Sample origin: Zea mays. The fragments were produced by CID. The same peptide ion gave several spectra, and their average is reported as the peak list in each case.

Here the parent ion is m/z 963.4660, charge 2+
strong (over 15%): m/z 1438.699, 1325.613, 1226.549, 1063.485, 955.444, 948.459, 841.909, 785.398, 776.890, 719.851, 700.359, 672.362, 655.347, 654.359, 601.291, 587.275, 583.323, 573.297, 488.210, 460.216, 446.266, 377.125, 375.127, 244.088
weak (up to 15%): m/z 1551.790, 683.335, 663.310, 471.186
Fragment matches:
b4 488.21
b3 375.13
b5 601.29
y10 1226.55
b6 700.36
y9 1063.49
y6 654.36
y8 948.46
b2 244.09
y11 1325.61
y5 583.32
y7 785.40
y12(2+) 719.85
y4 446.27
y14(2+) 841.91
a4 460.22
y12 1438.70
a6 672.36
a5 573.30
b4-NH3 471.19
b6-NH3 683.34
y11(2+) 663.31
y13 1551.79
Interpretation: NEMILVYDYMAHGTLR
How sure: very high
Calculated monoisotopic mass: 1924.9175 Da; Bond coverage: 11 of 15; Order not shown by the fragments: N1-E2, G13-R16